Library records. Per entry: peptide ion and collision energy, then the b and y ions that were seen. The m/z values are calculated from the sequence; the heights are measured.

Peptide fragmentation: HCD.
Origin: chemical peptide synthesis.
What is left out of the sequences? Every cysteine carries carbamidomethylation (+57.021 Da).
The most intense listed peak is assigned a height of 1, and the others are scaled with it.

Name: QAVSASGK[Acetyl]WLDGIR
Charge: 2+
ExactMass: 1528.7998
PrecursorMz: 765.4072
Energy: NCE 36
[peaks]
(175.119, 0.22) <y1>
(200.103, 0.33) <b2>
(288.203, 0.01) <y2>
(299.171, 0.24) <b3>
(345.224, 1.00) <y3>
(386.203, 0.02) <b4>
(460.251, 0.13) <y4>
(573.336, 0.19) <y5>
(759.415, 0.33) <y6>
(929.520, 0.10) <y7>
(986.542, 0.32) <y8>
(1073.574, 0.58) <y9>
(1144.611, 0.30) <y10>
(1231.643, 0.75) <y11>
(1330.711, 0.30) <y12>
(1401.749, 0.04) <y13>

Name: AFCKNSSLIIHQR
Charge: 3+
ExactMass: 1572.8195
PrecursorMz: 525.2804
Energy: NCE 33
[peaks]
(175.119, 0.19) <y1>
(219.113, 0.11) <b2>
(220.622, 0.21) <y3^2>
(277.164, 0.19) <y4^2>
(303.178, 0.18) <y2>
(333.706, 0.10) <y5^2>
(379.143, 0.07) <b3>
(390.248, 0.03) <y6^2>
(398.176, 0.03) <b7^2>
(440.236, 0.76) <y3>
(454.718, 0.02) <b8^2>
(477.280, 0.04) <y8^2>
(507.238, 0.04) <b4>
(511.260, 0.01) <b9^2>
(534.301, 0.07) <y9^2>
(553.320, 1.00) <y4>
(598.349, 0.19) <y10^2>
(621.281, 0.03) <b5>
(666.405, 0.47) <y5>
(678.364, 0.30) <y11^2>
(708.313, 0.04) <b6>
(751.898, 0.03) <y12^2>
(779.489, 0.13) <y6>
(795.345, 0.13) <b7>
(866.521, 0.08) <y7>
(908.429, 0.18) <b8>
(953.553, 0.08) <y8>
(1021.514, 0.07) <b9>
(1067.596, 0.11) <y9>
(1134.598, 0.01) <b10>

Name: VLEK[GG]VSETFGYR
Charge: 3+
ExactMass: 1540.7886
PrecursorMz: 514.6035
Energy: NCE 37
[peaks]
(175.119, 0.31) <y1>
(213.160, 0.30) <b2>
(271.640, 0.04) <y4^2>
(322.164, 0.02) <y5^2>
(338.182, 0.11) <y2>
(342.208, 0.16) <b5^2>
(395.204, 0.95) <y3>
(542.272, 0.78) <y4>
(584.340, 0.11) <b4>
(600.804, 0.03) <y9^2>
(643.320, 0.77) <y5>
(683.409, 0.03) <b5>
(772.362, 0.27) <y6>
(859.394, 1.00) <y7>
(958.463, 0.55) <y8>
(1200.601, 0.05) <y9>

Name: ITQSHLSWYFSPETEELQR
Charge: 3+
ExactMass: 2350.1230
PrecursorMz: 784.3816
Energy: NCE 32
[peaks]
(175.119, 0.19) <y1>
(215.139, 0.06) <b2>
(303.178, 0.05) <y2>
(416.262, 0.05) <y3>
(477.246, 0.05) <b8^2>
(501.249, 0.55) <y8^2>
(544.765, 0.11) <y9^2>
(545.304, 0.14) <y4>
(567.289, 0.10) <b5>
(674.347, 0.14) <y5>
(680.373, 0.13) <b6>
(767.405, 0.13) <b7>
(775.394, 0.54) <y6>
(904.437, 0.28) <y7>
(953.484, 0.15) <b8>
(1001.490, 1.00) <y8>
(1088.522, 0.41) <y9>
(1116.547, 0.22) <b9>
(1235.590, 0.14) <y10>
(1263.616, 0.04) <b10>
(1350.648, 0.04) <b11>

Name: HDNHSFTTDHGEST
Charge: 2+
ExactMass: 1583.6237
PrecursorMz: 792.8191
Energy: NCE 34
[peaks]
(120.066, 0.04) <y1>
(207.098, 0.12) <y2>
(253.093, 1.00) <b2>
(367.136, 0.32) <b3>
(393.162, 0.06) <y4>
(504.195, 0.29) <b4>
(528.213, 0.26) <b9^2>
(530.221, 0.41) <y5>
(591.227, 0.14) <b5>
(596.742, 0.22) <b10^2>
(625.253, 0.41) <b11^2>
(645.247, 0.12) <y6>
(666.776, 0.08) <y12^2>
(689.774, 0.44) <b12^2>
(724.290, 0.21) <y13^2>
(733.290, 0.13) <b13^2>
(738.295, 0.14) <b6>
(746.295, 0.14) <y7>
(839.343, 0.09) <b7>
(847.343, 0.16) <y8>
(940.391, 0.06) <b8>
(994.411, 0.10) <y9>
(1055.418, 0.67) <b9>
(1081.443, 0.27) <y10>
(1192.477, 0.05) <b10>
(1218.502, 0.10) <y11>
(1332.545, 0.10) <y12>
(1447.572, 0.05) <y13>

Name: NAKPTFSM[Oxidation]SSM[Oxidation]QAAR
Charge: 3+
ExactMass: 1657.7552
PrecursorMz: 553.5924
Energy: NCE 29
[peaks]
(175.119, 0.25) <y1>
(186.087, 0.20) <b2>
(246.156, 0.21) <y2>
(296.647, 0.11) <y5^2>
(314.182, 0.09) <b3>
(317.193, 0.26) <y3>
(340.163, 0.14) <y6^2>
(373.695, 0.09) <b7^2>
(383.679, 0.12) <y7^2>
(411.235, 0.02) <b4>
(445.252, 0.52) <y4>
(447.213, 0.09) <b8^2>
(457.197, 0.14) <y8^2>
(490.729, 0.06) <b9^2>
(500.713, 0.10) <y9^2>
(512.283, 0.14) <b5>
(534.245, 0.05) <b10^2>
(574.247, 0.04) <y10^2>
(592.287, 0.55) <y5>
(659.351, 0.46) <b6>
(673.297, 0.30) <y12^2>
(679.319, 0.49) <y6>
(737.345, 0.21) <y13^2>
(746.383, 0.30) <b7>
(766.351, 1.00) <y7>
(772.863, 0.15) <y14^2>
(893.419, 0.10) <b8>
(913.387, 0.10) <y8>
(980.451, 0.04) <b9>
(1000.419, 0.08) <y9>
(1067.483, 0.04) <b10>

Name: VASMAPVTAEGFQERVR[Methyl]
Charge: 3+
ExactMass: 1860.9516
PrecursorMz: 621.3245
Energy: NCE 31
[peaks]
(171.113, 0.11) <b2>
(189.135, 0.05) <y1>
(258.145, 0.06) <b3>
(389.185, 0.02) <b4>
(444.304, 0.01) <y3>
(453.251, 0.05) <y7^2>
(460.222, 0.01) <b5>
(517.773, 0.01) <y8^2>
(553.291, 0.03) <y9^2>
(603.815, 0.10) <y10^2>
(653.349, 0.05) <y11^2>
(701.875, 1.00) <y12^2>
(737.394, 0.33) <y13^2>
(802.914, 0.14) <y14^2>
(837.419, 0.02) <b16^2>
(846.430, 0.60) <y15^2>
(881.949, 0.20) <y16^2>
(905.495, 0.02) <y7>

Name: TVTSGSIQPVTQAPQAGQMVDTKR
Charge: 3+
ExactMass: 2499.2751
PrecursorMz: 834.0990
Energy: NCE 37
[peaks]
(175.119, 0.22) <y1>
(201.123, 0.47) <b2>
(302.171, 0.07) <b3>
(303.214, 0.04) <y2>
(404.262, 0.35) <y3>
(446.225, 0.06) <b5>
(519.289, 0.09) <y4>
(533.257, 0.03) <b6>
(567.290, 0.02) <y10^2>
(615.817, 0.23) <y11^2>
(618.357, 0.10) <y5>
(646.341, 0.03) <b7>
(651.335, 0.09) <y12^2>
(749.397, 0.13) <y6>
(765.888, 0.04) <y14^2>
(774.399, 0.02) <b8>
(815.422, 0.02) <y15^2>
(863.949, 0.11) <y16^2>
(877.456, 0.05) <y7>
(934.477, 0.26) <y8>
(1005.515, 0.25) <y9>
(1056.547, 0.04) <y20^2>
(1133.573, 0.07) <y10>
(1230.626, 1.00) <y11>
(1301.663, 0.27) <y12>
(1429.722, 0.08) <y13>
(1530.769, 0.14) <y14>
(1629.838, 0.02) <y15>
(1726.891, 0.17) <y16>

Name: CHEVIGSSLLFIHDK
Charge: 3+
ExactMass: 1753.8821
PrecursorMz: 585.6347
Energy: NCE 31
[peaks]
(147.113, 0.22) <y1>
(262.140, 0.20) <y2>
(298.097, 0.22) <b2>
(330.179, 0.04) <y5^2>
(386.721, 0.21) <y6^2>
(399.199, 0.50) <y3>
(427.139, 0.20) <b3>
(443.263, 0.14) <y7^2>
(512.283, 0.46) <y4>
(526.208, 0.35) <b4>
(639.292, 0.37) <b5>
(659.351, 1.00) <y5>
(696.313, 0.19) <b6>
(747.382, 0.05) <b13^2>
(772.435, 0.99) <y6>
(783.345, 0.07) <b7>
(870.377, 0.26) <b8>
(885.519, 0.17) <y7>
(972.551, 0.07) <y8>
(983.461, 0.16) <b9>
(1116.605, 0.06) <y10>

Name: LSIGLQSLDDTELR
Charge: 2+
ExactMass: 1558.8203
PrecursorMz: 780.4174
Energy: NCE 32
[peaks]
(175.119, 0.09) <y1>
(201.123, 0.23) <b2>
(288.203, 0.17) <y2>
(314.207, 0.02) <b3>
(371.229, 0.23) <b4>
(417.246, 0.04) <y3>
(484.313, 0.03) <b5>
(518.293, 0.25) <y4>
(538.765, 0.02) <y9^2>
(612.372, 0.02) <b6>
(633.320, 0.25) <y5>
(680.359, 0.04) <y12^2>
(748.347, 0.36) <y6>
(861.431, 0.28) <y7>
(948.463, 1.00) <y8>
(1076.522, 0.59) <y9>
(1189.606, 0.18) <y10>
(1246.627, 0.66) <y11>
(1359.711, 0.06) <y12>
(1446.743, 0.03) <y13>

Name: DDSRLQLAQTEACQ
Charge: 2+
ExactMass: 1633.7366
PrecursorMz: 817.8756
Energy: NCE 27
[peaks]
(147.076, 0.48) <y1>
(307.107, 1.00) <y2>
(378.144, 0.31) <y3>
(450.233, 0.02) <b8^2>
(474.194, 0.08) <b4>
(507.187, 0.08) <y4>
(514.262, 0.05) <b9^2>
(564.786, 0.09) <b10^2>
(587.278, 0.09) <b5>
(608.234, 0.21) <y5>
(629.307, 0.08) <b11^2>
(664.826, 0.08) <b12^2>
(715.337, 0.25) <b6>
(736.293, 0.12) <y6>
(744.841, 0.03) <b13^2>
(807.330, 0.10) <y7>
(828.421, 0.40) <b7>
(899.458, 0.42) <b8>
(920.414, 0.05) <y8>
(1027.517, 0.46) <b9>
(1048.473, 0.01) <y9>
(1128.564, 0.16) <b10>
(1257.607, 0.33) <b11>
(1328.644, 0.37) <b12>
(1488.675, 0.07) <b13>

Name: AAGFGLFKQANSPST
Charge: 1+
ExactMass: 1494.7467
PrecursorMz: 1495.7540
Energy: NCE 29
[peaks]
(304.150, 0.04) <y3>
(404.193, 0.10) <b5>
(517.277, 0.31) <b6>
(664.345, 0.33) <b7>
(704.321, 0.10) <y7>
(792.440, 0.31) <b8>
(832.416, 0.52) <y8>
(920.499, 1.00) <b9>
(979.484, 0.33) <y9>
(991.536, 0.76) <b10>
(1092.568, 0.06) <y10>
(1105.579, 0.61) <b11>
(1149.590, 0.18) <y11>
(1192.611, 0.97) <b12>
(1289.664, 0.06) <b13>
(1296.658, 0.06) <y12>
(1353.680, 0.22) <y13>
(1376.696, 0.11) <b14>
(1424.717, 0.04) <y14>

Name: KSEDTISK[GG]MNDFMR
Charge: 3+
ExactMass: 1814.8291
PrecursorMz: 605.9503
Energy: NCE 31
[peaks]
(175.119, 0.17) <y1>
(216.134, 0.03) <b2>
(306.159, 0.10) <y2>
(345.177, 0.03) <b3>
(407.173, 0.05) <y6^2>
(453.228, 0.25) <y3>
(460.204, 0.13) <b4>
(502.256, 0.05) <b8^2>
(528.242, 0.16) <y7^2>
(561.251, 0.22) <b5>
(568.255, 0.58) <y4>
(571.758, 0.21) <y8^2>
(674.336, 0.45) <b6>
(682.298, 0.98) <y5>
(736.337, 0.03) <y11^2>
(761.368, 0.17) <b7>
(813.338, 1.00) <y6>
(844.374, 0.04) <y13^2>
(1003.505, 0.07) <b8>
(1055.476, 0.11) <y7>
(1142.508, 0.23) <y8>